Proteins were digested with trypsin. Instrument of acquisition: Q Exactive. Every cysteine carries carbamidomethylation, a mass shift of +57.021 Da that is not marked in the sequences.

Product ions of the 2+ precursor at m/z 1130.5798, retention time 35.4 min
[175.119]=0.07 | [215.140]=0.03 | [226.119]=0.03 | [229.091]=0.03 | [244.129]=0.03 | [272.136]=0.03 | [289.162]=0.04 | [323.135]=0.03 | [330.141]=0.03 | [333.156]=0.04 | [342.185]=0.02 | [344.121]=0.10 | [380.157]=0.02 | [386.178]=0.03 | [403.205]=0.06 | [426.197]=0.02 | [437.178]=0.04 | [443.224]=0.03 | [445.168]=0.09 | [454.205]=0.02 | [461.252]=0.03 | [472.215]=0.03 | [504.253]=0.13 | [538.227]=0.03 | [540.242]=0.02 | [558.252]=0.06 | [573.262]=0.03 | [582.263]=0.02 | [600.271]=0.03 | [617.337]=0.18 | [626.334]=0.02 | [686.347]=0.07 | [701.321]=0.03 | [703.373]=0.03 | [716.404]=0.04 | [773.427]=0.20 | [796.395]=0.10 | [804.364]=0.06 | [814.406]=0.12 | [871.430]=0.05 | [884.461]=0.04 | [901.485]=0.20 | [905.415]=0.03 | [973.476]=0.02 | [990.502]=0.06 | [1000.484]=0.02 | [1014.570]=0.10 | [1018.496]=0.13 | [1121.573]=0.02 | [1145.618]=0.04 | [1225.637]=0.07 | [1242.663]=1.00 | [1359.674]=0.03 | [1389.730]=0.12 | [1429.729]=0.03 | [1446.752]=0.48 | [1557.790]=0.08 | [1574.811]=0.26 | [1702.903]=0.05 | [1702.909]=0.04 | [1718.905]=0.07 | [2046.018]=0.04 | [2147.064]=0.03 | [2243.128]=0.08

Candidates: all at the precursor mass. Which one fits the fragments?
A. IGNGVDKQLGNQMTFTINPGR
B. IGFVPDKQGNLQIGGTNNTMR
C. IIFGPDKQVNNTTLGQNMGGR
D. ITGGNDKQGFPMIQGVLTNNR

D = ITGGNDKQGFPMIQGVLTNNR.

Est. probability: 99%
Ions assigned:
| m/z | ion |
|---|---|
| 1242.663 | y11 |
| 1446.752 | y13 |
| 1574.811 | y14 |
| 773.427 | y7 |
| 901.485 | y8 |
| 617.337 | y5 |
| 504.253 | y4 |
| 1018.496 | b10 |
| 1389.730 | y12 |
| 814.406 | b8 |
| 1014.570 | y9 |
| 796.395 | b8-H2O |
| 344.121 | internal GGND |
| 1557.790 | y14-NH3 |
| 1225.637 | y11-NH3 |
| 175.119 | y1 |
| 686.347 | b7 |
| 403.205 | y3 |
| 558.252 | b6 |
| 990.502 | a10 |
| 871.430 | b9 |
| 884.461 | y8-NH3 |
| 2046.018 | y19 |
| 1702.909 | y15 |
| 289.162 | y2 |
| 716.404 | y6 |
| 1145.618 | y10 |
| 333.156 | internal QGF |
| 330.141 | internal TNN |
| 461.252 | internal KQGF |
| 443.224 | b5 |
| 1359.674 | b13 |
| 215.140 | b2 |
| 386.178 | y3-NH3 |
| 229.091 | internal NN |
| 2147.064 | y20 |
| 1429.729 | y13-NH3 |
| 272.136 | y2-NH3 |
| 244.129 | internal DK |
| 1000.484 | b10-H2O |
| 626.334 | internal PMIQGV |
| 540.242 | b6-H2O |
| 1121.573 | precursor-H2O++ |
| 426.197 | b5-NH3 |
| 342.185 | internal PMI |